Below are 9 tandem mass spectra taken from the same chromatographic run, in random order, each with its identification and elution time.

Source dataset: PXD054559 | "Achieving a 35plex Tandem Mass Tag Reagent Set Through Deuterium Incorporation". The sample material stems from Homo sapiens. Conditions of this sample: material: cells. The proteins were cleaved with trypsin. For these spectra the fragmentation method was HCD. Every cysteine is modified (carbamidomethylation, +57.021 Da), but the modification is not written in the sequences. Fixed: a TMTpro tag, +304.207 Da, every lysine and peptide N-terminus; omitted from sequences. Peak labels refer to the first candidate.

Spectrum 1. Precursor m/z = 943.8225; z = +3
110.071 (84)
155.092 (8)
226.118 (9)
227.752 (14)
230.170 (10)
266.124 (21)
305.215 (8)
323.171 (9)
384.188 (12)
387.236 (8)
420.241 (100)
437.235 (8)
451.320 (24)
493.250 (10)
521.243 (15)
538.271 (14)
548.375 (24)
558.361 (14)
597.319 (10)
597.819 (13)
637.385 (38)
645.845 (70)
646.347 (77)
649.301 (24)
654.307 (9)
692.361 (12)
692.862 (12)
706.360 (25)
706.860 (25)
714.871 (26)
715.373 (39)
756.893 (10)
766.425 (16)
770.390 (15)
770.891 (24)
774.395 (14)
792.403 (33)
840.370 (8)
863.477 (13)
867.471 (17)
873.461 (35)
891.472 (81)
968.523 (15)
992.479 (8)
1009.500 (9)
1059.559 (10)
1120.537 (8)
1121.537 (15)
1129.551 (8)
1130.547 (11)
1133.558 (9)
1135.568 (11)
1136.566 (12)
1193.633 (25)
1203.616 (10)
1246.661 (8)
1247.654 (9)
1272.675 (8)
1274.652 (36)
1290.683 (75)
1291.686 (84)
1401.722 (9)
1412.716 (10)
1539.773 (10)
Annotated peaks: 110.07 [Imm-H], 226.12 [internal QP], 266.12 [internal HQ], 305.22 [tag ion], 323.17 [internal QPP], 384.19 [internal PASGA], 420.24 [b1], 451.32 [y1], 521.24 [internal PASGAH], 597.32 [y8(2+)], 597.82 [y8(2+) 13C], 637.39 [y3], 645.85 [y9(2+)], 646.35 [y9(2+) 13C], 654.31 [internal PPQTTE], 706.36 [b12(2+)], 706.86 [b12(2+) 13C], 766.43 [y4], 770.39 [b13(2+)], 770.89 [b13(2+) 13C], 774.40 [b5-H2O], 792.40 [b5], 863.48 [a6], 867.47 [y5], 873.46 [b6-H2O], 891.47 [b6], 968.52 [y6], 1059.56 [b8], 1193.63 [y8], 1203.62 [b10], 1246.66 [a11], 1247.65 [a11 13C], 1272.68 [y9-H2O], 1274.65 [b11], 1290.68 [y9], 1291.69 [y9 13C], 1401.72 [y10-NH3], 1539.77 [b13]
Proposed peptides:
* DPSTSVPASGAHQPPQTTEGEK (confidence 99%)
Eluted at 19.3 min

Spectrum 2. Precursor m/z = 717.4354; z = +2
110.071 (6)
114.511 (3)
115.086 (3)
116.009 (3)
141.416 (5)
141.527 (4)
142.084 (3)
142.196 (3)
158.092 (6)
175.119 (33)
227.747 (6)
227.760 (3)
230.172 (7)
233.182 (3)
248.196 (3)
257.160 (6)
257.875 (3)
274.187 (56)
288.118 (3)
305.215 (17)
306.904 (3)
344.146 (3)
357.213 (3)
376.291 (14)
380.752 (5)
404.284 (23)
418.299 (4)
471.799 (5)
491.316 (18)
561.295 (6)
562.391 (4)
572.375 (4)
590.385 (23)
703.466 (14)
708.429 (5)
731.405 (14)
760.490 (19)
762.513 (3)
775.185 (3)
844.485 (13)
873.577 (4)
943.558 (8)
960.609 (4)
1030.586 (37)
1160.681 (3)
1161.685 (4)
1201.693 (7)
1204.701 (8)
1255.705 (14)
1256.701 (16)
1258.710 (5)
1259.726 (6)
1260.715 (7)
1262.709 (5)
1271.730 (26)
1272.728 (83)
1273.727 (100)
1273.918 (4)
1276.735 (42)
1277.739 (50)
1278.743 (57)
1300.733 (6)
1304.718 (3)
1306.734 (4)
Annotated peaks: 158.09 [y1-NH3], 175.12 [y1], 257.16 [y2-NH3], 274.19 [y2], 288.12 [internal SAE], 305.22 [tag ion], 357.21 [internal SVIG], 376.29 [a1], 404.28 [b1], 491.32 [b2], 561.30 [y5], 562.39 [a3], 572.38 [b3-H2O], 590.39 [b3], 703.47 [b4], 708.43 [parent-H2O(2+)], 731.41 [y7], 760.49 [b5], 844.49 [y8], 873.58 [b6], 943.56 [y9], 960.61 [b7], 1030.59 [y10], 1160.68 [b9], 1161.69 [b9 13C]
Proposed peptides:
* VSVIGLSAEVR (confidence 99%)
Eluted at 60.6 min

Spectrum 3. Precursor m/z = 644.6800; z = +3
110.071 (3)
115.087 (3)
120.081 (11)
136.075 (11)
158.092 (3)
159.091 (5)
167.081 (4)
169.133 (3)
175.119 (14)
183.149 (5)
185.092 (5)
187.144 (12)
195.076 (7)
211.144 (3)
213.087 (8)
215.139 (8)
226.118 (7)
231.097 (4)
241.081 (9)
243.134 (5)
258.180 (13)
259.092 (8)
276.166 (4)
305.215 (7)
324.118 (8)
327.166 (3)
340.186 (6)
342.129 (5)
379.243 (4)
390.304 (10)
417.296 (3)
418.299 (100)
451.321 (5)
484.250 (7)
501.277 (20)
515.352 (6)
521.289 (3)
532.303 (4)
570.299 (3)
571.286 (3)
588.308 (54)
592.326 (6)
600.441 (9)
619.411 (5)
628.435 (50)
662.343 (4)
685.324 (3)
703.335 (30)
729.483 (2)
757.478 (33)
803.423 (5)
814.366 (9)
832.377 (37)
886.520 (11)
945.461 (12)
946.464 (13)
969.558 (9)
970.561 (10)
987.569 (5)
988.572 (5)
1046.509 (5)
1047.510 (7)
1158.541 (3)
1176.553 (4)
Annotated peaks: 158.09 [y1-NH3], 167.08 [internal SP-H2O], 175.12 [y1], 183.15 [internal PI-CO], 185.09 [internal SP], 187.14 [internal TL-CO], 211.14 [internal PI], 213.09 [internal ET-H2O], 215.14 [internal TL], 226.12 [internal PQ], 231.10 [internal ET], 241.08 [internal EE-H2O], 243.13 [internal IE], 259.09 [internal EE], 276.17 [y2], 305.22 [tag ion], 327.17 [internal PQT], 340.19 [internal PIE], 390.30 [a1], 418.30 [b1], 484.25 [y4-NH3], 501.28 [y4], 515.35 [b2], 570.30 [y5-H2O], 571.29 [y5-NH3], 588.31 [y5], 600.44 [a3], 628.44 [b3], 685.32 [y6-H2O], 703.34 [y6], 729.48 [a4], 757.48 [b4], 814.37 [y7-H2O], 832.38 [y7], 886.52 [b5], 945.46 [y8], 946.46 [y8 13C], 969.56 [b6-H2O], 970.56 [b6-H2O 13C], 987.57 [b6], 988.57 [b6 13C], 1046.51 [y9]
Proposed peptides:
* LPIEETLEDSPQTR (confidence 99%)
Eluted at 61.4 min

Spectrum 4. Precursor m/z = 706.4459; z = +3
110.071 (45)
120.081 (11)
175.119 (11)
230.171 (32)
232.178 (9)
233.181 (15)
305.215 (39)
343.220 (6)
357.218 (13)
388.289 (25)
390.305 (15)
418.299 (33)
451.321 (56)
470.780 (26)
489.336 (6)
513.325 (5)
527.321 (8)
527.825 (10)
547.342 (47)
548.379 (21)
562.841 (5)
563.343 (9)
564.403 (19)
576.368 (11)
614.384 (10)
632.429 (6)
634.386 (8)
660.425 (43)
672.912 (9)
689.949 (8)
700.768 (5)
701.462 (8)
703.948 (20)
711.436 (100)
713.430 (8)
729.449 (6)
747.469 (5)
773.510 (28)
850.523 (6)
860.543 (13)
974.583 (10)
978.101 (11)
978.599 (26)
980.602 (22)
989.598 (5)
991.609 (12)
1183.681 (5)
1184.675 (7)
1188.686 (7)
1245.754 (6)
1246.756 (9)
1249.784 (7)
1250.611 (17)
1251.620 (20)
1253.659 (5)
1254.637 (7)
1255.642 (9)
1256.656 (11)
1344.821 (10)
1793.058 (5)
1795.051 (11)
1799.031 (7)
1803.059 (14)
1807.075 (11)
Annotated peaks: 305.22 [tag ion], 390.31 [a1], 418.30 [b1], 451.32 [y1], 547.34 [b2], 614.38 [y2], 632.43 [a3], 634.39 [internal SNK], 660.43 [b3], 672.91 [y6(2+)], 700.77 [parent-NH3(3+)], 703.95 [b7(2+)], 711.44 [y3], 729.45 [y7(2+)], 747.47 [internal ISNK], 773.51 [b4], 850.52 [y9(2+)], 860.54 [b5], 974.58 [b6], 1344.82 [y6]
Proposed peptides:
* LEIISNKPYK (confidence 99%)
Eluted at 57.7 min

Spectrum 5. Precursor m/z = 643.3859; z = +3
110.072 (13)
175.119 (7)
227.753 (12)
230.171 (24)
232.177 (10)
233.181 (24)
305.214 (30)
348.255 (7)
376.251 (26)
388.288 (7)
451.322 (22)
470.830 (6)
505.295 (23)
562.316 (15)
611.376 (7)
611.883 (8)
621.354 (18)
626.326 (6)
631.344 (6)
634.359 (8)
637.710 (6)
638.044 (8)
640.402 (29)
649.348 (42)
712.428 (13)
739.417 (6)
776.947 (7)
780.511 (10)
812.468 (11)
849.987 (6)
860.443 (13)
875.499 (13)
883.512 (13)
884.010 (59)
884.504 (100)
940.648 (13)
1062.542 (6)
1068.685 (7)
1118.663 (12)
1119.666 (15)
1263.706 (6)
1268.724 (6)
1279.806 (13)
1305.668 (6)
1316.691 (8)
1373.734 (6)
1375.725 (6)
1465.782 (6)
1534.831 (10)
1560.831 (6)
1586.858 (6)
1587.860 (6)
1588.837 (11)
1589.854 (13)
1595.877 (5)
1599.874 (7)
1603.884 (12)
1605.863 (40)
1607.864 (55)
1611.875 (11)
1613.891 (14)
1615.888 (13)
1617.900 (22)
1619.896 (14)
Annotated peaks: 305.21 [tag ion], 348.26 [a1], 376.25 [b1], 451.32 [y1], 470.83 [y3(2+)], 505.30 [b2], 562.32 [b3], 621.35 [a4], 631.34 [b4-H2O], 637.71 [parent-NH3(3+)], 638.04 [parent-NH3(3+) 13C], 640.40 [y6(2+)], 649.35 [b4], 712.43 [y8(2+)], 739.42 [b9(2+)], 776.95 [y9(2+)], 860.44 [b6], 940.65 [y3], 1279.81 [y6]
Proposed peptides:
* AEGSPNQGKK (confidence 99%)
Eluted at 12.8 min

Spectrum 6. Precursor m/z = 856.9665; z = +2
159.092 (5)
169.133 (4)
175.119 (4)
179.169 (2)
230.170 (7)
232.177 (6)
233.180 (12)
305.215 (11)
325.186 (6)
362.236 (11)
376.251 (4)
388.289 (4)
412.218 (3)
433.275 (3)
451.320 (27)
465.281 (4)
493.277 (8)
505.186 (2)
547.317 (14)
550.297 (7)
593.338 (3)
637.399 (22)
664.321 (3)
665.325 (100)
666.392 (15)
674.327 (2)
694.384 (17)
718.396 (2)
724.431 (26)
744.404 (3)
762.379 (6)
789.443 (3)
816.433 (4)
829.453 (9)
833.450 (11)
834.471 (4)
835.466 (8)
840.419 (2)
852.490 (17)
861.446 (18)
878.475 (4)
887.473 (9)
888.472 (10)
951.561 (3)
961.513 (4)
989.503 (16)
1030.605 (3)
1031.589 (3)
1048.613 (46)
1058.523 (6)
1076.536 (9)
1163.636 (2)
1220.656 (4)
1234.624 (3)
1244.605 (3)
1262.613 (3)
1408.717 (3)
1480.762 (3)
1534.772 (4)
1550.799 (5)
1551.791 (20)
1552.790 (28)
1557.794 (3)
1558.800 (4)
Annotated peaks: 159.09 [Imm-W], 305.22 [tag ion], 325.19 [internal PVQ], 362.24 [b1], 412.22 [internal PVQS], 451.32 [y1], 465.28 [a2], 493.28 [b2], 550.30 [b3], 637.40 [y2], 665.33 [b4], 724.43 [y3], 762.38 [b5], 833.45 [a6], 835.47 [y4-NH3], 852.49 [y4], 861.45 [b6], 951.56 [y5], 961.51 [a7], 989.50 [b7], 1030.61 [y6-H2O], 1031.59 [y6-NH3], 1048.61 [y6], 1058.52 [b8-H2O], 1076.54 [b8], 1163.64 [y7], 1220.66 [y8], 1234.62 [a9], 1244.61 [b9-H2O], 1262.61 [b9]
Proposed peptides:
* GMGDPVQSWK (confidence 99%)
Eluted at 49.9 min

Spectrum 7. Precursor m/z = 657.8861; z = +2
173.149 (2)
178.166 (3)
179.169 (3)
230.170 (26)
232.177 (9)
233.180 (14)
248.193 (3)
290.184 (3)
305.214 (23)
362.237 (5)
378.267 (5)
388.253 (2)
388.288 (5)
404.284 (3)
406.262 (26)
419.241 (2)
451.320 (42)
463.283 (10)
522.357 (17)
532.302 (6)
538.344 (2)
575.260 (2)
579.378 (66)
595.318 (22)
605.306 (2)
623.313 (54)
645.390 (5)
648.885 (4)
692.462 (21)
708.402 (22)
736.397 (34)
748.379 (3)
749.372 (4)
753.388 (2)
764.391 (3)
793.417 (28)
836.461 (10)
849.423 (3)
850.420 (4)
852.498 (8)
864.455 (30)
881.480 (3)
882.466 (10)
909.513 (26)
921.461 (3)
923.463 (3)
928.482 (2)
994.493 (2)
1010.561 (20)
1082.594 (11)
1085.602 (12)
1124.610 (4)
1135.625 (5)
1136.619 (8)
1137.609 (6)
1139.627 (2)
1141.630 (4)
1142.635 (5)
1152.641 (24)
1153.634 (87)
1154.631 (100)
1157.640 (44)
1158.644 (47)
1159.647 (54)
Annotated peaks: 305.21 [tag ion], 378.27 [a1], 406.26 [b1], 451.32 [y1], 463.28 [b2], 522.36 [y2], 579.38 [y3], 595.32 [a3], 605.31 [b3-H2O], 623.31 [b3], 648.89 [parent-H2O(2+)], 692.46 [y4], 708.40 [a4], 736.40 [b4], 793.42 [b5], 836.46 [a6], 852.50 [y5], 864.46 [b6], 909.51 [y6]
Proposed peptides:
* TGCIGAK (confidence 99%)
Eluted at 19.2 min

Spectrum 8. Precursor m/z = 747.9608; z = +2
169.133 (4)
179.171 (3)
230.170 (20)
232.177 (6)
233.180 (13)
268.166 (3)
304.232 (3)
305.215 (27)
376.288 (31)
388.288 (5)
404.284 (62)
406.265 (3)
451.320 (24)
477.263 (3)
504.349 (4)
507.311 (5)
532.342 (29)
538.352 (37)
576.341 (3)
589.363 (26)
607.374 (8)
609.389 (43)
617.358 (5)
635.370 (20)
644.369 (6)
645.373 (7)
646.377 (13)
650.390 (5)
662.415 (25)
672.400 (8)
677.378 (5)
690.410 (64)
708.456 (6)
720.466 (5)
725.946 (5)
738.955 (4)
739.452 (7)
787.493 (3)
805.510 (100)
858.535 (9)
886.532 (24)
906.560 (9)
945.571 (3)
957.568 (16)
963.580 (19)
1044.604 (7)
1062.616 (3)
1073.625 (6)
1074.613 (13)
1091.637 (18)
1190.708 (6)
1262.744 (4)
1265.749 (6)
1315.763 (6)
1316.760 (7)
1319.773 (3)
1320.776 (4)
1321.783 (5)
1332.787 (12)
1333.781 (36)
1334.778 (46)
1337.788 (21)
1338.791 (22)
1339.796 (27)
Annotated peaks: 268.17 [internal PVA], 305.22 [tag ion], 376.29 [a1], 404.28 [b1], 451.32 [y1], 504.35 [a2], 532.34 [b2], 538.35 [y2], 589.36 [b3], 609.39 [y3], 662.42 [a4], 672.40 [b4-H2O], 690.41 [b4], 708.46 [y4], 738.96 [parent-H2O(2+)], 739.45 [parent-NH3(2+)], 787.49 [y5-H2O], 805.51 [y5], 858.54 [a6], 886.53 [b6], 906.56 [y6], 945.57 [y7-H2O], 957.57 [b7], 963.58 [y7], 1044.60 [b8], 1073.63 [y8-H2O], 1074.61 [y8-NH3], 1091.64 [y8]
Proposed peptides:
* VQGTPVASK (confidence 99%)
Eluted at 24.1 min

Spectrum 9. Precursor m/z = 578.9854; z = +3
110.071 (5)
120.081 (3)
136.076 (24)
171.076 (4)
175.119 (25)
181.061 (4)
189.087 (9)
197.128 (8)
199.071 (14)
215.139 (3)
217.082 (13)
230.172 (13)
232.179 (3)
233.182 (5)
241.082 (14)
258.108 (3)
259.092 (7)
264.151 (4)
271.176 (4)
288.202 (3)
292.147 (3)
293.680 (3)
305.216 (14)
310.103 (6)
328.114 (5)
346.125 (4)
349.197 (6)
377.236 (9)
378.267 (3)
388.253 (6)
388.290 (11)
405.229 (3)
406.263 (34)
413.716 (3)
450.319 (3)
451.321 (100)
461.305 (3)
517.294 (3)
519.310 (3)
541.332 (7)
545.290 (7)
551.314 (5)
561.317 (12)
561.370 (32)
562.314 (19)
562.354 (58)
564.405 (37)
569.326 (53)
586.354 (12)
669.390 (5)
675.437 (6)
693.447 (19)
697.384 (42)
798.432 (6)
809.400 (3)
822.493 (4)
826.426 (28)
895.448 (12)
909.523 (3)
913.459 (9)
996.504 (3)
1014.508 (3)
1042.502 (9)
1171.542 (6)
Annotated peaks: 136.08 [Imm-Y], 189.09 [internal ES-CO], 199.07 [internal ES-H2O], 217.08 [internal ES], 241.08 [internal EE-H2O], 258.11 [internal QE], 259.09 [internal EE], 305.22 [tag ion], 328.11 [internal ESE-H2O], 346.13 [internal ESE], 378.27 [a1], 406.26 [b1], 451.32 [y1], 541.33 [a2], 551.31 [b2-H2O], 564.41 [y2], 569.33 [b2], 669.39 [a3], 675.44 [y3-H2O], 693.45 [y3], 697.38 [b3], 798.43 [a4], 809.40 [b4-NH3], 822.49 [y4], 826.43 [b4], 895.45 [b5-H2O], 909.52 [y5], 913.46 [b5], 1014.51 [a6], 1042.50 [b6], 1171.54 [b7]
Proposed peptides:
* TYQESEEIK (confidence 99%)
Eluted at 24.0 min